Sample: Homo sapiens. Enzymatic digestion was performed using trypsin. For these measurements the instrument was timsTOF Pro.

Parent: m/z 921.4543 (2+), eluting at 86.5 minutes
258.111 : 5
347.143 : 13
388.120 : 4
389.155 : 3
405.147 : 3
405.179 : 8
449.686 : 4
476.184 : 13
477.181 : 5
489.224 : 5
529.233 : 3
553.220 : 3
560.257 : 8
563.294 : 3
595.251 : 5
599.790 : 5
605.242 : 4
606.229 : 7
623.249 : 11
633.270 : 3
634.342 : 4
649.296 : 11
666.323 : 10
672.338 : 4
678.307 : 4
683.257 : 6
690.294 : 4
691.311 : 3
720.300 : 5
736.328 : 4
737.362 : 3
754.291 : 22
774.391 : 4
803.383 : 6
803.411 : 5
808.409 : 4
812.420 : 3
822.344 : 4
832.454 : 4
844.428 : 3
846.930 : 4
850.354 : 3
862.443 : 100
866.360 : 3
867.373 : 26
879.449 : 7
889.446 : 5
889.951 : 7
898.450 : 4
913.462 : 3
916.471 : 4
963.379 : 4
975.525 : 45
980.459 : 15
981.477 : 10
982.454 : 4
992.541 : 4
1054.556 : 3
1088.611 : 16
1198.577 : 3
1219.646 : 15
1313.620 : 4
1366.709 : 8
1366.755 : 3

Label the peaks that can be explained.
666.323 [y6] | 862.443 [y8 +PV] | 975.525 [y9 +L] | 1088.611 [y10 +I] | 1219.646 [y11 +M] | 1366.709 [y12 +F] | 812.420 [y14++ +QE] | 347.143 [b3 +AM[+15.9949]Q] | 476.184 [b4 +E] | 623.249 [b5 +F] | 754.291 [b6 +M] | 867.373 [b7 +I] | 980.459 [b8 +L] | 649.296 [y6-NH3] | 844.428 [y8-H2O] | 803.411 [y14-H2O++] | 605.242 [b5-H2O] | 606.229 [b5-NH3] | 690.294 [b6-CH4SO] | 850.354 [b7-NH3] | 595.251 [a5] | 889.446 [precursor-CH4SO++] | 258.111 [QE internal] | 405.147 [M[+15.9949]QE internal] | 405.179 [QEF internal] | 889.951 [precursor-CH4SO++ M+1]

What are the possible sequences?
AM[+15.9949]QEFMILPVGAESFR
Match confidence: 99%

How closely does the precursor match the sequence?
m/z calculated: 921.4499. Resulting error: +4.8 ppm.

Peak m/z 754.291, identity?
You are looking at b6 at m/z 754.291, which corresponds to the first 6 residues (AMQEFM), charge 1+.